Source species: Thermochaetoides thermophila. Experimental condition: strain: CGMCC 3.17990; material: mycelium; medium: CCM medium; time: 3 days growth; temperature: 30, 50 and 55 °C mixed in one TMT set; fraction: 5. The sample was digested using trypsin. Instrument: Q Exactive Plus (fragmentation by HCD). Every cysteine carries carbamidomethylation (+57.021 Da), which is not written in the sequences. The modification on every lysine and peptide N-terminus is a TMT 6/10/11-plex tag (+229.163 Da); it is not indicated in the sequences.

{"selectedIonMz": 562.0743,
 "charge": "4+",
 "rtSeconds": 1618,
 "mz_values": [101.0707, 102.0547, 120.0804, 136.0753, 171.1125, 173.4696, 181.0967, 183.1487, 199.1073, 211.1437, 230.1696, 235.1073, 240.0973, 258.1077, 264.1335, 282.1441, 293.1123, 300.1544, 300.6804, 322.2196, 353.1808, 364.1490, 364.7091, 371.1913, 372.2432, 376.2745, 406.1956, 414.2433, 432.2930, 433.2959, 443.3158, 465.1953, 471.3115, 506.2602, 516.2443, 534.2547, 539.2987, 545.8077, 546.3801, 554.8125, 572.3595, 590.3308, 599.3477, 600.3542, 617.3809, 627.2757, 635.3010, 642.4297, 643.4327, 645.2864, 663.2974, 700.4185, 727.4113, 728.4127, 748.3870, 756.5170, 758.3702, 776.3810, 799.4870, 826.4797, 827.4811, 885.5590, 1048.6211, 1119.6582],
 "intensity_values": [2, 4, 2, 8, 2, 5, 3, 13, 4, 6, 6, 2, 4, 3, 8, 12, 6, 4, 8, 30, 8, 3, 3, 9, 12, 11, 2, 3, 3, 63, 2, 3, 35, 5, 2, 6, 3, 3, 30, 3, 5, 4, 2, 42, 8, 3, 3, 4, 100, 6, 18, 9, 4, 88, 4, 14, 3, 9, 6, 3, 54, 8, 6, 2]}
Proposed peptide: AAVEQVPTTAYELPLGK
Reliability: 0.99
Modifications: only the fixed ones
Error: -4.0 ppm
Source protein: 2-oxoisovalerate dehydrogenase subunit beta, mitochondrial (CTHT_0041430, P9WF02)
Precursor neutral mass: 2244.268 Da
Annotation: 101.07: Imm-Q, 102.05: Imm-E, 136.08: Imm-Y, 171.11: internal AV, 181.10: internal PT-18, 183.15: internal LP-28, 199.11: internal PT, 211.14: internal LP, 230.17: cleaved tag, 235.11: internal AY, 240.10: internal EQ-18, 258.11: internal EQ, 282.14: internal AVE-18, 293.11: internal YE, 300.15: internal AVE, 322.22: y4(2+), 364.15: internal AYE, 371.19: internal PTTA, 372.24: b2, 376.27: y1, 406.20: internal YEL, 433.30: y2, 443.32: a3, 465.20: internal TAYE, 471.31: b3, 534.25: internal PTTAY, 546.38: y3, 572.36: a4, 600.35: b4, 643.43: y4, 663.30: internal PTTAYE, 700.42: a5, 728.41: b5, 756.52: y5, 799.49: a6, 827.48: b6, 885.56: y6, 1048.62: y7, 1119.66: y8